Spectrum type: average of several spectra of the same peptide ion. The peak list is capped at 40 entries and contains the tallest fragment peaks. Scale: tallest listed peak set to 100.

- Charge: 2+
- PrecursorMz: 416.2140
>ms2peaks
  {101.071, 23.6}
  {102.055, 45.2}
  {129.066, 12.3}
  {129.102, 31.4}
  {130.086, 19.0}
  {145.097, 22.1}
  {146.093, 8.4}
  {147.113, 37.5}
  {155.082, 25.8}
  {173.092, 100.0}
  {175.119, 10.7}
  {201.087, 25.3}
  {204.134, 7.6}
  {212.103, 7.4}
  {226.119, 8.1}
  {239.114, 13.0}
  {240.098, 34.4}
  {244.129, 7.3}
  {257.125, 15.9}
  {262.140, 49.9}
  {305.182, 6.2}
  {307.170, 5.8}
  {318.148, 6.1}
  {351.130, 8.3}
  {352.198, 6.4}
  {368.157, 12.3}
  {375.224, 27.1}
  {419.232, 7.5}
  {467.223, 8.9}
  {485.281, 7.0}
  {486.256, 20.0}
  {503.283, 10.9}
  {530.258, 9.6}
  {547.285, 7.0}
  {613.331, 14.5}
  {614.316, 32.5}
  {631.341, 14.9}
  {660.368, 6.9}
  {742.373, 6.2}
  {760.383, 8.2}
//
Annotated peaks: 147.11 (y1 +K); 262.14 (y2 +D); 375.22 (y3 +L); 503.28 (y4 +Q); 631.34 (y5 +Q); 760.38 (y6 +E); 201.09 (b2 +AE); 129.10 (y1-H2O); 130.09 (y1-NH3); 244.13 (y2-H2O); 486.26 (y4-NH3); 613.33 (y5-H2O); 614.32 (y5-NH3); 307.17 (y5-H2O^2); 742.37 (y6-H2O); 173.09 (a2); 257.13 (internal QQ); 101.07 (imm. Q); 102.06 (imm. E)
Call: AEQQLDK (prob. 99%)
Mods: none | Monoisotopic mass: 830.4134 Da | Share of listed intensity explained: 68% | Bonds covered: 6 of 6 | Taxon: Escherichia coli

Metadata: This sample is of Escherichia coli origin. The method of fragmentation was HCD.